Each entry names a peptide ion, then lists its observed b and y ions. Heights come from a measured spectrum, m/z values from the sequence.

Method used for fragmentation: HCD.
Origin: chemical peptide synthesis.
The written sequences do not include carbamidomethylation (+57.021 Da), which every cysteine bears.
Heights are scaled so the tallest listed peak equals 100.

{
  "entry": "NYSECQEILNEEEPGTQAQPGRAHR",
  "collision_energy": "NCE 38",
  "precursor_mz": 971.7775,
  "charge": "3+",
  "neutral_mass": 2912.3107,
  "ms2": [[175.119,81,"y1"],[278.114,49,"b2"],[312.178,10,"y2"],[347.199,14,"y6(2+)"],[365.146,10,"b3"],[383.215,18,"y3"],[494.188,4,"b4"],[638.337,100,"y12(2+)"],[693.390,9,"y6"],[702.858,23,"y13(2+)"],[767.379,28,"y14(2+)"],[831.901,17,"y15(2+)"],[888.922,34,"y16(2+)"],[892.486,4,"y8"],[945.464,44,"y17(2+)"],[1002.006,27,"y18(2+)"],[1066.528,19,"y19(2+)"],[1130.557,19,"y20(2+)"],[1210.572,14,"y21(2+)"],[1275.094,5,"y22(2+)"],[1318.609,22,"y23(2+)"]]
}

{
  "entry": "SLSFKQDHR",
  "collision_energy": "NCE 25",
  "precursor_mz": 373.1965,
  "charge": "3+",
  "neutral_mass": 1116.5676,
  "ms2": [[156.593,1,"y2(2+)"],[175.119,12,"y1"],[201.123,18,"b2"],[278.135,1,"y4(2+)"],[288.155,1,"b3"],[312.178,45,"y2"],[342.183,20,"y5(2+)"],[415.717,13,"y6(2+)"],[427.205,6,"y3"],[459.233,100,"y7(2+)"],[515.775,7,"y8(2+)"],[555.263,20,"y4"],[683.358,13,"y5"],[830.427,1,"y6"]]
}

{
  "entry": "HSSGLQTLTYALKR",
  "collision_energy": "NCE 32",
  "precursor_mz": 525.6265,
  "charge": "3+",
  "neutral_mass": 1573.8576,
  "ms2": [[175.119,30,"y1"],[208.653,1,"y3(2+)"],[225.098,14,"b2"],[241.622,4,"b5(2+)"],[244.171,3,"y4(2+)"],[303.214,6,"y2"],[305.651,15,"b6(2+)"],[312.130,1,"b3"],[325.703,14,"y5(2+)"],[356.175,19,"b7(2+)"],[369.152,14,"b4"],[376.227,16,"y6(2+)"],[412.717,2,"b8(2+)"],[416.298,16,"y3"],[432.769,7,"y7(2+)"],[463.241,10,"b9(2+)"],[482.236,44,"b5"],[483.293,2,"y8(2+)"],[487.335,43,"y4"],[547.322,2,"y9(2+)"],[610.294,35,"b6"],[632.375,2,"y11(2+)"],[650.398,60,"y5"],[675.891,5,"y12(2+)"],[711.342,32,"b7"],[719.407,7,"y13(2+)"],[751.446,100,"y6"],[824.426,5,"b8"],[864.530,19,"y7"],[925.474,2,"b9"],[965.578,18,"y8"],[1093.636,2,"y9"]]
}